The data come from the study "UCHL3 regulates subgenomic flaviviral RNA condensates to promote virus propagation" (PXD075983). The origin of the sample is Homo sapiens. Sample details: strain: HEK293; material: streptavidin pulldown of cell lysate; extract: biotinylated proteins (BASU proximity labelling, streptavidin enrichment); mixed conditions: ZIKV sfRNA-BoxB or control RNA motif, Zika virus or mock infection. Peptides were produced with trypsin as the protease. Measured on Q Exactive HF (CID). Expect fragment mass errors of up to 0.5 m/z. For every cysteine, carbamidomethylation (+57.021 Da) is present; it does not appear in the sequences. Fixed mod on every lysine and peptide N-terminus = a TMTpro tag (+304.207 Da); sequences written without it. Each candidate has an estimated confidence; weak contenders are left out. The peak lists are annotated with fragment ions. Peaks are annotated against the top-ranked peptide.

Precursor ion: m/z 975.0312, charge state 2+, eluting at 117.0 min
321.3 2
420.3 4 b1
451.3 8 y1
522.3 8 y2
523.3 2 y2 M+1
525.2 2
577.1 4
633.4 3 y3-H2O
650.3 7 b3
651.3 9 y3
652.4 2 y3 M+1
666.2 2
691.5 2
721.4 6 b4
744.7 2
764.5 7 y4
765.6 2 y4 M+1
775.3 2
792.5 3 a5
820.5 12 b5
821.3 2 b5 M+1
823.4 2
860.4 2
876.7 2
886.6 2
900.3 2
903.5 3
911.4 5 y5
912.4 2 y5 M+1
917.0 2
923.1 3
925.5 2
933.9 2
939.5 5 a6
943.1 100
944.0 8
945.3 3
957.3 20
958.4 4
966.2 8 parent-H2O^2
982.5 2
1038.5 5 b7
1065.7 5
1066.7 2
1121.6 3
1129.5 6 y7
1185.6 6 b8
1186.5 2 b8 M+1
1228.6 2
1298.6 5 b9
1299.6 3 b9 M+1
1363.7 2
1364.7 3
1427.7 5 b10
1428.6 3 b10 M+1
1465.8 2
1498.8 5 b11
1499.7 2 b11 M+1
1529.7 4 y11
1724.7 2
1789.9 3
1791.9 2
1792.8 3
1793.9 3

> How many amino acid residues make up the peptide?
12 residues in total.

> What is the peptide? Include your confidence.
DTEAVM[Oxidation]AFLEAK
Confidence: almost certain
Close rivals: none close

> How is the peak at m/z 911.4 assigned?
Assignment for m/z 911.4: y5, i.e. the last 5 residues (FLEAK), charge 1+.

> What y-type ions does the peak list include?
y1, y2, y3, y4, y5, y7 and y11.